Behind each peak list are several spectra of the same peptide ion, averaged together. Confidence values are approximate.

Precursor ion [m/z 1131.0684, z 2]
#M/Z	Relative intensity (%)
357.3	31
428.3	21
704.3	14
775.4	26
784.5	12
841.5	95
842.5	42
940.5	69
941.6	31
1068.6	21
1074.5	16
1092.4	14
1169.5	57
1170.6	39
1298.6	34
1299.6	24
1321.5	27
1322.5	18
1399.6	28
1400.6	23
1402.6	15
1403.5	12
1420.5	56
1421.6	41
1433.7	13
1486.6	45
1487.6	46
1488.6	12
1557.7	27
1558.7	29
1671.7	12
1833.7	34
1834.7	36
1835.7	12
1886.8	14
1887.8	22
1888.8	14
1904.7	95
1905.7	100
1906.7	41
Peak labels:
ion	m/z
y3	357.3
y4	428.3
b6	704.3
b7	775.4
y7	784.5
y8	841.5
y8+i	842.5
y9	940.5
y9+i	941.6
y10	1068.6
b10-H2O	1074.5
b10	1092.4
y11	1169.5
y11+i	1170.6
y12	1298.6
y12+i	1299.6
b12	1321.5
b12+i	1322.5
y13	1399.6
y13+i	1400.6
b13-H2O	1402.6
b13	1420.5
b13+i	1421.6
y14	1486.6
y14+i	1487.6
y15	1557.7
y15+i	1558.7
b17	1833.7
b17+i	1834.7
b18-H2O	1886.8
b18-NH3	1887.8
b18-NH3+i	1888.8
b18	1904.7
b18+i	1905.7
Candidate sequences:
1) DFEAQLASTETQVGNELAPLK (confidence 99%)
Modified residues: none; Intensity explained: 92%; Bonds covered: 11 of 20; Source protein: High-affinity zinc uptake system protein ZnuA (znuA, P39172); Species: Escherichia coli

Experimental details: Organism of origin: Escherichia coli. The data were collected using CID fragmentation. Fragments were measured at unit resolution, so match them within 0.5 m/z.